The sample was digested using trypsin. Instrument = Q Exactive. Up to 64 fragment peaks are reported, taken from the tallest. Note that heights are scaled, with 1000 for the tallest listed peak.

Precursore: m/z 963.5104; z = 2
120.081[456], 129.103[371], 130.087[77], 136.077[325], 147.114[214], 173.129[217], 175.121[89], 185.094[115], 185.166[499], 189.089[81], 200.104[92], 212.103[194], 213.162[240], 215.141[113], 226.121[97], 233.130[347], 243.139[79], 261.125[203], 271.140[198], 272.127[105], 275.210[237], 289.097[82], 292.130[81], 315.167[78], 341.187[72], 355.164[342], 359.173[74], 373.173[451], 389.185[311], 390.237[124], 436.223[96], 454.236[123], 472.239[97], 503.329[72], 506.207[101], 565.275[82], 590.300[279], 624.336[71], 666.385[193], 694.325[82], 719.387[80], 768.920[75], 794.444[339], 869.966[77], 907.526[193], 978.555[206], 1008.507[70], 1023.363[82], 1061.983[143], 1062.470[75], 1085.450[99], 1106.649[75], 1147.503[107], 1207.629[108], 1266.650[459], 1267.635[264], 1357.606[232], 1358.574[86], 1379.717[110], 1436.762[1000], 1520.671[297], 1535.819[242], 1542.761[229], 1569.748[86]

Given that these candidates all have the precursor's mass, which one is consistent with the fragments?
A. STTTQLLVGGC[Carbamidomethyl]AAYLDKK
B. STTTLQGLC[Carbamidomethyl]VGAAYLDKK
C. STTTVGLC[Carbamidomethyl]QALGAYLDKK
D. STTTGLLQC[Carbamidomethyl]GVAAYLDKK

Answer: C, STTTVGLC[Carbamidomethyl]QALGAYLDKK.

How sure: 0.99
Marked peaks: 147.114 is y1 | 275.210 is y2 | 390.237 is y3 | 666.385 is y5 | 794.444 is y7 | 907.526 is y8 | 978.555 is y9 | 1266.650 is y11 | 1379.717 is y12 | 1436.762 is y13 | 1535.819 is y14 | 189.089 is b2 | 129.103 is y1-H2O | 130.087 is y1-NH3 | 272.127 is b3-H2O | 373.173 is b4-H2O | 472.239 is b5-H2O | 292.130 is int(GAY) | 136.077 is Imm-Y